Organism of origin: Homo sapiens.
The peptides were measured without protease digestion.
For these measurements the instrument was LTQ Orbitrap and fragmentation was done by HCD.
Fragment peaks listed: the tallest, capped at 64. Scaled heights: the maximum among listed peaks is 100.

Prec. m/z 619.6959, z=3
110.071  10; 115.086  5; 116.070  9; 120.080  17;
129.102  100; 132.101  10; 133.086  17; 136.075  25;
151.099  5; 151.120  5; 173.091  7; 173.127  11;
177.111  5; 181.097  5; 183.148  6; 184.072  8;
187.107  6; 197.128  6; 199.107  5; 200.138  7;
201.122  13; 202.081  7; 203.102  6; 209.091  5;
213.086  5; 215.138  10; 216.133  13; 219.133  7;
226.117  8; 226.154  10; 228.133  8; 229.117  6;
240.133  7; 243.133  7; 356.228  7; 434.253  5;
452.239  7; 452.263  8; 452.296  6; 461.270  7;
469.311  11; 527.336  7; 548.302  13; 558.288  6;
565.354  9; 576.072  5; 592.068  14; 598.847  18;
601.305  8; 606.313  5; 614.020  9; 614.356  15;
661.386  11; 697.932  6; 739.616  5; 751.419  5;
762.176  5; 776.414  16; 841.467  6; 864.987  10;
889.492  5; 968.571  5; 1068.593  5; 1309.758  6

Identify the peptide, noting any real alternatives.
KNLLKLEELDISKNSL (prob. 99%)

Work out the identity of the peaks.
[(132.101, "y1"), (201.122, "y2-H2O"), (219.133, "y2"), (226.117, "b2-NH3"), (226.154, "b4-H2O(2+)"), (356.228, "b3"), (461.270, "y4"), (469.311, "b4"), (548.302, "y5"), (598.847, "b10(2+)"), (614.020, "precursor-NH3(3+)"), (614.356, "precursor-NH3(3+) 13C"), (661.386, "y6"), (751.419, "y13(2+)"), (776.414, "y7"), (864.987, "y15(2+)"), (889.492, "y8"), (968.571, "b8"), (1309.758, "b11")]

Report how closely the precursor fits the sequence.
Theoretical m/z = 619.6946, thus error = +2.1 ppm.

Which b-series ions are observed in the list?
b3, b4, b8, b10 and b11.

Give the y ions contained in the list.
y1, y2, y4, y5, y6, y7, y8, y13 and y15.